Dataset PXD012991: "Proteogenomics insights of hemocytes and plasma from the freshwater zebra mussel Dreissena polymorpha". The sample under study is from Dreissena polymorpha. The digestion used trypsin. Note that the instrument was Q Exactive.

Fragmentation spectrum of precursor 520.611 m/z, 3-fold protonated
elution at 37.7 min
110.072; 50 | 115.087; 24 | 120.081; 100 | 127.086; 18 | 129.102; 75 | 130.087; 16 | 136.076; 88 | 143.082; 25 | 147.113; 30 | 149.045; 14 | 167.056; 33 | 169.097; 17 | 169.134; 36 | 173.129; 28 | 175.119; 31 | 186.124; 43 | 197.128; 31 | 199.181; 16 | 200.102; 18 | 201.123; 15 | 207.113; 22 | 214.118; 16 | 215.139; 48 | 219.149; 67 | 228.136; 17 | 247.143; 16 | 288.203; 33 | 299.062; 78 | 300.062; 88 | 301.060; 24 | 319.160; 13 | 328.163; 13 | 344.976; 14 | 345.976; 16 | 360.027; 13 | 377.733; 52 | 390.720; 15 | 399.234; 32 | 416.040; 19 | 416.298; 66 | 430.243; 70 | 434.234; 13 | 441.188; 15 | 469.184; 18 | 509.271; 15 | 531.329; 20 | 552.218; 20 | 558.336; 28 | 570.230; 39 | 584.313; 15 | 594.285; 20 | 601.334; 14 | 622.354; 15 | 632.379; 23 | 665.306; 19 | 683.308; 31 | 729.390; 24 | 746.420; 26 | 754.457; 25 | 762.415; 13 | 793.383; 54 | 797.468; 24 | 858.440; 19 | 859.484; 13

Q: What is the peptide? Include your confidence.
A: EGYHTLLNTDIRK
Reliability: very high, 99%

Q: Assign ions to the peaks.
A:
110.072 H immonium
129.102 y1-H2O+
130.087 y1-NH3+
136.076 Y immonium
147.113 y1+
416.298 y3+
469.184 b4-H2O+
531.329 y4+
570.230 b5-H2O+
632.379 y5+
683.308 b6-H2O+
729.390 y6-NH3+
746.420 y6+
859.484 y7+

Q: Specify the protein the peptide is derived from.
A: Xylose isomerase (DPMN_174954, A0A9D4E4B6), residues 217 to 229.

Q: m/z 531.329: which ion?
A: The ion y4+ gives the peak at m/z 531.329; it corresponds to the last 4 residues (DIRK), charge 1+.